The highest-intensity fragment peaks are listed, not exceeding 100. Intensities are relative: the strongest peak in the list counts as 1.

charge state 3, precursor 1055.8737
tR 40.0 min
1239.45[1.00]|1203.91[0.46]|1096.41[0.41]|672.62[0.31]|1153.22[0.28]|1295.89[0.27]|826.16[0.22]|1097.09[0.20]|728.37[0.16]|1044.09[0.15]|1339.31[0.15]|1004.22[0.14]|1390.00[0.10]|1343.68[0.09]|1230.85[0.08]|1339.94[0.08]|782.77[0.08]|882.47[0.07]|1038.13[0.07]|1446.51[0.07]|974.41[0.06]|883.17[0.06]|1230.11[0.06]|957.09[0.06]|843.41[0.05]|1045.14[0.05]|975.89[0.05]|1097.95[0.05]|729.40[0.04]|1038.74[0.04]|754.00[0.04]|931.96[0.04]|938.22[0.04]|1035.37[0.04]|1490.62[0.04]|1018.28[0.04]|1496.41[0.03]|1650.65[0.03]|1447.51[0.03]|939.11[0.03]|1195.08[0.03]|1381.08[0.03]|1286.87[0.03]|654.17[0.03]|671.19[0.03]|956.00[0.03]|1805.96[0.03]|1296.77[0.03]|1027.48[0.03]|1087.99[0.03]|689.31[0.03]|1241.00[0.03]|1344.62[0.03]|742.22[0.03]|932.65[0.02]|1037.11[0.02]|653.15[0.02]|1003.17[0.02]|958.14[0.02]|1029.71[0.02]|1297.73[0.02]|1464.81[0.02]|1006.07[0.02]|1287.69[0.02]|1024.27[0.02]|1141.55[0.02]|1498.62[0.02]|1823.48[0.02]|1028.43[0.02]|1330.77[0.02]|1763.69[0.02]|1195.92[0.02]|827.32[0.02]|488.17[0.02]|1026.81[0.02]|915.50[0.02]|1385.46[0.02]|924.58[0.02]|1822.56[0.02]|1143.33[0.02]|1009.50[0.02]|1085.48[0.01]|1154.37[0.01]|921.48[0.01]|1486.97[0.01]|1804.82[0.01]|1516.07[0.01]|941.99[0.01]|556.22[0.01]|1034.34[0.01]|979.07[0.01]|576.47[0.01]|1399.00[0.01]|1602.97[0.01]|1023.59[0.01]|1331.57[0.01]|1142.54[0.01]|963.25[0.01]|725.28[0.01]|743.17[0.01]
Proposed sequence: WSNTSIATLANGSVISGYPGGEFKPGNAITR, almost certain
Mods: none; Monoisotopic mass: 3164.5891 Da; Precursor mass error: +3.2 ppm; Explained intensity: 64%; Bonds covered: 15 of 30; From protein: Cellulosome-anchoring protein (ancA_4, A0A136WF80); Observed mass: 3164.599 Da
Identified fragments:
728.37 y7
1343.68 y13
672.62 y13++
754.00 y14++
1650.65 y16
826.16 y16++
882.47 y17++
931.96 y18++
1004.22 y20++
1096.41 y22++
1153.22 y23++
1203.91 y24++
1239.45 y25++
1295.89 y26++
1339.31 y27++
1390.00 y28++
689.31 b6
974.41 b9
1496.41 b30++
671.19 b6-H2O
843.41 b8-H2O
1027.48 b10-H2O
729.40 y7 M+1
1028.43 b10-H2O M+1
1344.62 y13 M+1

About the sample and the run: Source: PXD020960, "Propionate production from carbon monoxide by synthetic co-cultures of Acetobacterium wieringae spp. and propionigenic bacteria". Species listed for the study: Acetobacterium wieringae and Anaerotignum neopropionicum DSM 3847. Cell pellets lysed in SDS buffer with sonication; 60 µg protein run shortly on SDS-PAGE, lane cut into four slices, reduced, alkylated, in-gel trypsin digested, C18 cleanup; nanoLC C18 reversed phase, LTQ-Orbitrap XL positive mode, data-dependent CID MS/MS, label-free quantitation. The sample: strain: Acetobacterium wieringae strain JM + Anaerotignum neopropionicum DSM 3847; material: cell pellet; treatment: carbon monoxide with 20 mM acetate; medium: basal medium with 1 mM formate, 0.1 g/L yeast extract, 20 mM acetate, CO/N2/CO2 (50:30:20) headspace; time: day 15; extract: SDS lysate, in-gel trypsin digest; fraction: gel slice 1. Digestion: trypsin. Method used for fragmentation: CID. MS2 resolution: low (0.5 m/z tolerance).